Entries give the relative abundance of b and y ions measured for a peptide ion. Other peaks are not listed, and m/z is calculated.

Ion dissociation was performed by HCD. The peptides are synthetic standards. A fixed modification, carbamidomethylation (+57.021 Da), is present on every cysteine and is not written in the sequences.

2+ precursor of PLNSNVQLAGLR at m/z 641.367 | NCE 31
175.119	337	y1
211.144	765	b2
288.203	54	y2
325.187	344	b3
345.224	170	y3
412.219	67	b4
416.262	283	y4
526.262	80	b5
529.346	217	y5
625.330	137	b6
657.404	545	y6
756.473	245	y7
870.516	220	y8
957.548	450	y9
1071.591	999	y10
1184.675	217	y11

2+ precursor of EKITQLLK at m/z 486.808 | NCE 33
147.113	667	y1
258.145	144	b2
260.197	254	y2
357.213	19	b6++
371.229	210	b3
373.281	223	y3
422.287	322	y7++
501.340	165	y4
600.335	47	b5
602.387	930	y5
713.419	50	b6
715.471	999	y6
826.503	31	b7

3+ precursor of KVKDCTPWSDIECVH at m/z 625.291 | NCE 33
156.077	999	y1
228.171	41	b2
255.145	148	y2
272.613	2	y4++
329.155	15	y5++
356.266	21	b3
366.689	19	b6++
415.176	122	y3
471.293	19	b4
508.255	32	b8++
523.224	3	y8++
544.218	128	y4
551.771	15	b9++
571.750	41	y9++
609.285	28	b10++
622.274	3	y10++
631.323	13	b5
657.302	75	y5
665.827	3	b11++
730.348	9	b12++
732.371	71	b6
772.329	65	y6
823.851	5	y13++
829.424	8	b7
859.361	147	y7
1015.503	7	b8
1045.441	35	y8
1102.535	3	b9
1142.494	18	y9
1217.562	3	b10